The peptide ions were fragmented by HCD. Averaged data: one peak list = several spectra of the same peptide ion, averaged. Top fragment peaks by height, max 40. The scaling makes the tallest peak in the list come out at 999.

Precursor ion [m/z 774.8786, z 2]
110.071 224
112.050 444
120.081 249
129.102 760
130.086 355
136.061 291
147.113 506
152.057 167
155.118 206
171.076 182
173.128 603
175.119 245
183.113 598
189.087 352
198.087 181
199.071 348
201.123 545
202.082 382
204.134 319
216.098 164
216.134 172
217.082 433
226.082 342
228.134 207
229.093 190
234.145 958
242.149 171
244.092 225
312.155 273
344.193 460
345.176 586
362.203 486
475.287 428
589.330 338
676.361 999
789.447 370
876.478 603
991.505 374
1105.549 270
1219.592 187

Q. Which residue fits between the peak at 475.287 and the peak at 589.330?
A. Peak-to-peak difference 114.043; matches asparagine (N), residue mass 114.043.

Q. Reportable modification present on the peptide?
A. None.

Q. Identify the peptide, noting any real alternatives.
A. LSENNDSLSNLQSK [99%]

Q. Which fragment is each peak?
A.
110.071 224 ?
112.050 444 ?
120.081 249 ?
129.102 760 y1-18
130.086 355 y1-17
136.061 291 ?
147.113 506 y1
152.057 167 ?
155.118 206 ?
171.076 182 ?
173.128 603 a2
175.119 245 ?
183.113 598 b2-18
189.087 352 internal-SE-28
198.087 181 internal-QS-18
199.071 348 internal-SE-18
201.123 545 b2
202.082 382 internal-SN
204.134 319 ?
216.098 164 internal-QS
216.134 172 y2-18
217.082 433 internal-SE
226.082 342 internal-EN-18
228.134 207 internal-NL
229.093 190 internal-NN
234.145 958 y2
242.149 171 internal-LQ
244.092 225 internal-EN
312.155 273 b3-18
344.193 460 y3-18
345.176 586 y3-17
362.203 486 y3
475.287 428 y4
589.330 338 y5
676.361 999 y6
789.447 370 y7
876.478 603 y8
991.505 374 y9
1105.549 270 y10
1219.592 187 y11